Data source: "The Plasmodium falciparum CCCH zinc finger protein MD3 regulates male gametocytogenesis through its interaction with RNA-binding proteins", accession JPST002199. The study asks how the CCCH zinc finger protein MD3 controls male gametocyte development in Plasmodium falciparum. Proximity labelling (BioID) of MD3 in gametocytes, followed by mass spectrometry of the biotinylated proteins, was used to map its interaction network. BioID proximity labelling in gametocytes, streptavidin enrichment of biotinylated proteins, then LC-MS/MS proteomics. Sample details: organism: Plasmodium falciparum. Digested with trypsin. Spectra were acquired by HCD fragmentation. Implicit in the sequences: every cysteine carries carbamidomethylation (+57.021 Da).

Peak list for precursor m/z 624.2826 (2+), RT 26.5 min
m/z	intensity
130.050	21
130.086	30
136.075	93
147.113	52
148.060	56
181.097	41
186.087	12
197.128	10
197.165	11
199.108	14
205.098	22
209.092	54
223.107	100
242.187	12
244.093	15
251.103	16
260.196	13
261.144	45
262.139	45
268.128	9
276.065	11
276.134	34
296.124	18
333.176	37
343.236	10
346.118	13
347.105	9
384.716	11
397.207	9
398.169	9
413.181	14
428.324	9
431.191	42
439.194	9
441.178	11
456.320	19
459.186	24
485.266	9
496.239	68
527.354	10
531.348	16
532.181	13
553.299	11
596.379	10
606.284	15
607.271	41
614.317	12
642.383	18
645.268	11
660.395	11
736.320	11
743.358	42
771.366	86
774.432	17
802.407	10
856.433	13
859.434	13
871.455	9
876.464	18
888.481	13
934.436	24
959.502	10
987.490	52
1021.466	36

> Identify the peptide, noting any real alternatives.
EPSYFQYADK (99%)

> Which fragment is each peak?
internal-SY-CO 223.107 | immonium Y 136.075 | y(6) 771.366 | y(4) 496.239 | b(2)-H2O 209.092 | y(1) 147.113 | y(2) 262.139 | y(5)-NH3 607.271 | y(3) 333.176 | y(8) 1021.466 | internal-FQ 276.134 | y(1)-NH3 130.086 | y(7) 934.436 | b(4)-H2O 459.186 | b(3)-H2O 296.124 | internal-SY 251.103 | y(5)-H2O 606.284 | a(2) 199.108 | internal-SYF 398.169 | internal-YFQ 439.194

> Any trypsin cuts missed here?
There are none.

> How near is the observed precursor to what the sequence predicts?
The m/z calculates to 624.2826, so the error is 0.0 ppm.

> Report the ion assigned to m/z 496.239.
That peak, m/z 496.239, is y(4): the last 4 residues (YADK), charge 1+.

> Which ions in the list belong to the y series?
y1, y2, y3, y4, y6, y7 and y8.